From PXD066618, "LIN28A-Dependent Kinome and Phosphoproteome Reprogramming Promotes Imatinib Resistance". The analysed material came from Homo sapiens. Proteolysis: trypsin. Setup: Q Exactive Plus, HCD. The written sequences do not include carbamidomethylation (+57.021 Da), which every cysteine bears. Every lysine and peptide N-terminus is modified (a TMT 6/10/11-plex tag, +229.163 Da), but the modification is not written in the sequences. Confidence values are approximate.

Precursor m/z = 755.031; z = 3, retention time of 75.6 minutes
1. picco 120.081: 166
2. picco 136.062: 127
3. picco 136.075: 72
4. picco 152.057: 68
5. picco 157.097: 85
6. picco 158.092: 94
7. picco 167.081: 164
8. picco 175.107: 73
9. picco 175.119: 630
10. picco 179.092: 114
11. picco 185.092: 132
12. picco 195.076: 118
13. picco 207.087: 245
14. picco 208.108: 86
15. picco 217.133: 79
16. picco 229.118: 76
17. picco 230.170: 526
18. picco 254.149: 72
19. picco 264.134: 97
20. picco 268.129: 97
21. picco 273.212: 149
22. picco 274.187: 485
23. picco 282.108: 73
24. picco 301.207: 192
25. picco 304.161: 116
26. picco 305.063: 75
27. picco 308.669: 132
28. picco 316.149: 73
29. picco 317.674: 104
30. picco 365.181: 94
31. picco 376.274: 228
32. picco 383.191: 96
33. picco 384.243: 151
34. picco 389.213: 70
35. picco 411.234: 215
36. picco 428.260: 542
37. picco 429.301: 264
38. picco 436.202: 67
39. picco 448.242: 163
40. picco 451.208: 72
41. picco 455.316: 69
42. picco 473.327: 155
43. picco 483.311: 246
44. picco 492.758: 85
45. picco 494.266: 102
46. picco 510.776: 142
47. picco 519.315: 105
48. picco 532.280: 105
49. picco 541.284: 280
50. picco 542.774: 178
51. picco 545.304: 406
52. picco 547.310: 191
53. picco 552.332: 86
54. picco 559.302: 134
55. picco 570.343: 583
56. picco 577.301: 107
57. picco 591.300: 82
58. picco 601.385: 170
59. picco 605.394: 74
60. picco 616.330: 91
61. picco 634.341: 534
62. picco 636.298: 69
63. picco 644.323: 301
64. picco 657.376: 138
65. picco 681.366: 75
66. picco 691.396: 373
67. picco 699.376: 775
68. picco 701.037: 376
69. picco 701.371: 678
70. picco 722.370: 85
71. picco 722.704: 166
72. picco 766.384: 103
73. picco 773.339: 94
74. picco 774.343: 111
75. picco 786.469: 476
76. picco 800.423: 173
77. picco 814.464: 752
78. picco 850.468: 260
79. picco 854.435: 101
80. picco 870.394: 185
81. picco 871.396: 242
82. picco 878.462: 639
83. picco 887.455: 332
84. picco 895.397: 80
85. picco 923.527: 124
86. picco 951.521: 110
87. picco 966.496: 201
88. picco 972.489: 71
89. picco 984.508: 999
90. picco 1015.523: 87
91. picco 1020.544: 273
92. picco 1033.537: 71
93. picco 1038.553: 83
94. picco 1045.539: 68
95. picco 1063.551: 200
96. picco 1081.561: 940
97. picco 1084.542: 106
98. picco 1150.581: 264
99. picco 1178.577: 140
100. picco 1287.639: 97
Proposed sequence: AM(+15.99)VSPFHS(+79.97)PPSTPSSPGVR [99%]
Modifications: oxidation on M2 and phosphorylation on S8 | Calculated monoisotopic mass: 2262.0707 Da | Matched intensity: 63% | Bonds covered: 14 of 18 | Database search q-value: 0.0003 | From protein: CapZ-interacting protein (RCSD1, Q6JBY9) | Position in protein: 113-131 | Organism: Homo sapiens | Order not fixed by the main ion series: P5-F6, P13-S15, P16-G17
Annotated peaks:
  984.508 y10
  1081.561 y11
  699.376 y7
  814.464 b6-64
  878.462 b6
  175.119 y1
  570.343 b4-64
  428.260 y4
  634.341 b4
  230.170 intact tag
  274.187 y2
  887.455 y9
  644.323 y13-98^2
  541.284 y11^2
  1150.581 y12-98
  850.468 a6
  483.311 b3-64
  411.234 y4-17
  966.496 y10-18
  1063.551 y11-18
  301.207 b1
  547.310 b3
  542.774 b8-98^2
  800.423 y8
  120.081 immonium F
  722.704 p-98^3 isotope
  167.081 SP-18 internal
  448.242 b2
  384.243 b2-64
  273.212 a1
  185.092 SP internal
  951.521 b7-64
  1084.542 b8-98
  532.280 y11-18^2
  519.315 a3
  766.384 y15-98^2
  1287.639 y13-98
  383.191 PPST internal
  158.092 y1-17
  616.330 b4-18
  1015.523 b7
  722.370 p-98^3
  492.758 y10^2
  157.097 GV internal
  591.300 b9-98^2
  305.063 HS(+79.97) internal
  681.366 y7-18
  254.149 PGV internal